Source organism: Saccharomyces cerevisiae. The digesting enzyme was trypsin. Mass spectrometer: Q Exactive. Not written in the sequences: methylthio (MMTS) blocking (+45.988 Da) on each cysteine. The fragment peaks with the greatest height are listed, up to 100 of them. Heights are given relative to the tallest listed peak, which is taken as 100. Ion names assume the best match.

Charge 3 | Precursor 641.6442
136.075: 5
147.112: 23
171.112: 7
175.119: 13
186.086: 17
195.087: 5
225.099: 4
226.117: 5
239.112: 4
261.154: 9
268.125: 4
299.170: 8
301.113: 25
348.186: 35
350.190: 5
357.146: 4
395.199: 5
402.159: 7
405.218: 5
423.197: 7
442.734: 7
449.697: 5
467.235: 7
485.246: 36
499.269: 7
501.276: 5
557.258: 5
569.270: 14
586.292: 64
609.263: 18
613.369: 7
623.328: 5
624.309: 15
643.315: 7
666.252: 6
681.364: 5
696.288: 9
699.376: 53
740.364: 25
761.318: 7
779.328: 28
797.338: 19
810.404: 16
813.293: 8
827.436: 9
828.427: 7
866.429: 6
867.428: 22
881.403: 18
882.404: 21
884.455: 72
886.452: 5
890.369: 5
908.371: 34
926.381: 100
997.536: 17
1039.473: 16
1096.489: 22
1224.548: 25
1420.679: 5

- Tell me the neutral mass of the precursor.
  Using (m/z − 1.00728) × 3, the mass is 1921.911 Da.

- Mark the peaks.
  y1+ 147.11
y2+ 261.15
y3+ 348.19
y4+ 485.25
y5+ 586.29
y6+ 699.38
y6++ 350.19
y7+ 827.44
y8+ 884.46
y8++ 442.73
y9+ 997.54
y9++ 499.27
b2+ 171.11
b4+ 423.20
b6+ 609.26
b7+ 696.29
b8+ 797.34
b9+ 926.38
b10+ 1039.47
b11+ 1096.49
b12+ 1224.55
y4-H2O+ 467.24
y5-NH3+ 569.27
y6-H2O+ 681.36
y7-NH3+ 810.40
y7-H2O++ 405.22
y8-NH3+ 867.43
b3-H2O+ 268.13
b8-H2O+ 779.33
b9-H2O+ 908.37
b14-H2O+ 1420.68
a4+ 395.20
int GQ 186.09
int HG 195.09
int HS 225.10
int TH 239.11
int LGQ 299.17

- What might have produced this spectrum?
  IGDHGESTELGQITHSNK [confident]